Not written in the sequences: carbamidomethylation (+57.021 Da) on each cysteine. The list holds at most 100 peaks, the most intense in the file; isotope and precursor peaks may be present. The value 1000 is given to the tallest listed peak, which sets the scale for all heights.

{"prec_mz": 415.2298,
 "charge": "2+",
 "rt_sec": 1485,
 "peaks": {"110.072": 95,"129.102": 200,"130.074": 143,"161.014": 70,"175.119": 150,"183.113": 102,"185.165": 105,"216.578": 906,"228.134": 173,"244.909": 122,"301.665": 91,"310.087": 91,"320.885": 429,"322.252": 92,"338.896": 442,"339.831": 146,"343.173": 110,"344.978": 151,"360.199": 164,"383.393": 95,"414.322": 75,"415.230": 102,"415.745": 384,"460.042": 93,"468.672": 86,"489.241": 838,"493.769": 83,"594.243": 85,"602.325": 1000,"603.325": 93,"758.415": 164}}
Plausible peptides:
1) AGVLENAR, very strong, 98%
Molecular formula: C34H60N12O12 | Monoisotopic mass: 828.4454 Da | Share of listed intensity explained: 42% | Cleavages seen: 5 of 7 | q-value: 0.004 | Order not shown by the fragments: G2-V3, N6-A7
Labelled peaks: 175.119 is y1; 228.134 is b3; 301.665 is y5++; 343.173 is y3-NH3; 360.199 is y3; 415.230 is precursor++; 489.241 is y4; 602.325 is y5; 603.325 is y5 isotope; 758.415 is y7

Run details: Digestion of the proteins employed trypsin. Instrument: Q Exactive; fragmentation: HCD.